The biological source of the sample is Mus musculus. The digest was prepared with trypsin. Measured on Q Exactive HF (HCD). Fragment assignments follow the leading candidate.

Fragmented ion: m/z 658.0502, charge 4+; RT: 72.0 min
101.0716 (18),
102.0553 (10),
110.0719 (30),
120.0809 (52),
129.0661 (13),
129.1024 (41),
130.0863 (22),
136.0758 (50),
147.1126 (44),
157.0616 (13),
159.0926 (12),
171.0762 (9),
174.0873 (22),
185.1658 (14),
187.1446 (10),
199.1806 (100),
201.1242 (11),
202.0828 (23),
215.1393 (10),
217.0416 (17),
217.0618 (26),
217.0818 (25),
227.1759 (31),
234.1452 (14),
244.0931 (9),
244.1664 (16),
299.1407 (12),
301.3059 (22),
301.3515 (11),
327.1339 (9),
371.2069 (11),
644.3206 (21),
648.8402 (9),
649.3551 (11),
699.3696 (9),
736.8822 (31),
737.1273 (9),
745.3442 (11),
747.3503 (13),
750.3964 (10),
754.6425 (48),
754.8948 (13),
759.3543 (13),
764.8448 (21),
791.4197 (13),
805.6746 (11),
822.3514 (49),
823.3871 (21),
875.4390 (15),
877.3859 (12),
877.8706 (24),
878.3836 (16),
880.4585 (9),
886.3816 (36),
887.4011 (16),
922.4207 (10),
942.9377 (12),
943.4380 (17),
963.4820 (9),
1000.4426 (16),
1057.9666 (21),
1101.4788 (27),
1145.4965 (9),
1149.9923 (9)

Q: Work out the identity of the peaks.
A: 199.1806 is a2; 120.0809 is imm(F); 136.0758 is imm(Y); 822.3514 is y13++; 147.1126 is y1; 129.1024 is y1-H2O; 886.3816 is y14++; 227.1759 is b2; 110.0719 is imm(H); 1101.4788 is y18++; 877.8706 is y14-NH3++; 202.0828 is internal NS; 130.0863 is y1-NH3; 174.0873 is internal NS-CO; 764.8448 is y12++; 1057.9666 is y17++; 644.3206 is y5; 101.0716 is imm(Q); 943.4380 is y15++ iso1; 1000.4426 is y16++; 234.1452 is y2; 759.3543 is y6; 942.9377 is y15++; 159.0926 is imm(W); 877.3859 is y14-H2O++; 745.3442 is b7; 371.2069 is y3; 102.0553 is imm(E); 922.4207 is y7; 244.0931 is internal QD

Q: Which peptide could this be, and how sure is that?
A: LINSSDDLQDSSREFYDSWHSK [99%]

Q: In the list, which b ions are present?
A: b2 and b7.

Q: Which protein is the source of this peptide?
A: Myotubularin-related protein 12 (Mtmr12, Q80TA6), residues 598 to 619.

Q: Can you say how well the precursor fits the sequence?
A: The computed m/z is 658.0505; the error is therefore -0.4 ppm.